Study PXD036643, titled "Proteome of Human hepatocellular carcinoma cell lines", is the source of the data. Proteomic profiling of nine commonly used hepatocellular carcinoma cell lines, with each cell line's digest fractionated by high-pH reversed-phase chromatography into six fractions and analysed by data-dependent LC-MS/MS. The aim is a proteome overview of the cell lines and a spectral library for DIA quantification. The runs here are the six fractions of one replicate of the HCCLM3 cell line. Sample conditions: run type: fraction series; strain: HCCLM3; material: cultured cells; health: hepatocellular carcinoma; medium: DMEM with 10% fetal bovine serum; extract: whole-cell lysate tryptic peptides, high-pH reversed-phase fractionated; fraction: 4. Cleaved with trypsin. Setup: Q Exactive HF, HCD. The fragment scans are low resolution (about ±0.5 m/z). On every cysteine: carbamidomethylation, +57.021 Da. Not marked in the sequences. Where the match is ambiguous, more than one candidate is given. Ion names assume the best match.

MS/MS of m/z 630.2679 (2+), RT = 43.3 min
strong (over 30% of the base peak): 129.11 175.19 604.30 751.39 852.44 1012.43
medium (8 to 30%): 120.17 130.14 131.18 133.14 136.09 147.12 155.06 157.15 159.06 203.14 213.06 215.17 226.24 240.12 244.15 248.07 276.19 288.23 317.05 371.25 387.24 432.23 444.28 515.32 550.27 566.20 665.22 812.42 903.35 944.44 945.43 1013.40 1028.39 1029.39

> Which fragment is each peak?
m/z 175.19: y1 +R
m/z 288.23: y2 +L
m/z 387.24: y3 +V
m/z 444.28: y4 +G
m/z 604.30: y5 +C
m/z 751.39: y6 +F
m/z 852.44: y7 +T
m/z 1012.43: y8 +C
m/z 248.07: b2 +SC
m/z 157.15: y1-H2O
m/z 120.17: imm(F)
m/z 1013.40: y8 iso1

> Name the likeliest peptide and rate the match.
SCCTFCGVLR - 0.99

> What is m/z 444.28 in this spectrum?
The peak at m/z 444.28 is y4: the last 4 residues (GVLR), charge 1+.

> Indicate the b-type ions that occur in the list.
b2.